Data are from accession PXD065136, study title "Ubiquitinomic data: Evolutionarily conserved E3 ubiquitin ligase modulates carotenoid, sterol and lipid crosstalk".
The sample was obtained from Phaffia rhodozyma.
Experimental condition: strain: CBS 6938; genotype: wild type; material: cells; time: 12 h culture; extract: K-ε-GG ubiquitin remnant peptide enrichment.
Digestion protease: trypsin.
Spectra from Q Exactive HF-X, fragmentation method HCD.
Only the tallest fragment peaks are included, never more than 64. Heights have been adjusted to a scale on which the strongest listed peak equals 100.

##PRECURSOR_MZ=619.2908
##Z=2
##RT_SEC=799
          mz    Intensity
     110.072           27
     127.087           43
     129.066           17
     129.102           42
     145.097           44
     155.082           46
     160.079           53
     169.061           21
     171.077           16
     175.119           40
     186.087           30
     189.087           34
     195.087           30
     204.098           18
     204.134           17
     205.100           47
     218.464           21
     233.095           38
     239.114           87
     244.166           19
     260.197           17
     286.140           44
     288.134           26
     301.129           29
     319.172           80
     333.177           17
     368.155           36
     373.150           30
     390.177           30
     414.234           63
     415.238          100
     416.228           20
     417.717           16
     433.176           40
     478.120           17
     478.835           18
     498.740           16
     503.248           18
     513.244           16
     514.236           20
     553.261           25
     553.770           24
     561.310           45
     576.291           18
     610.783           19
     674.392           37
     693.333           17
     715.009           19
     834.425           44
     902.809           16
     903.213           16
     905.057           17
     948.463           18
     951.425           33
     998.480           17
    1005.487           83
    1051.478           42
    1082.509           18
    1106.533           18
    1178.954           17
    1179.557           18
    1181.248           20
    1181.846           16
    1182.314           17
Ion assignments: {"175.12": "y1", "205.10": "a2", "233.10": "b2", "319.17": "y3", "417.72": "y6^2+", "503.25": "y8^2+", "553.77": "y9^2+", "561.31": "y4", "610.78": "p-NH3^2+", "674.39": "y5", "834.43": "y6", "948.46": "y7", "1005.49": "y8", "1106.53": "y9"}
Top hit: MTGNC[+57.0215]LK[+114.0429]GSR, 0.99
Chemical formula: C47H84N18O17S2 | Error: -2.6 ppm | Share of listed intensity explained: 27% | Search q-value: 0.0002 | Order taken from the database: G8-S9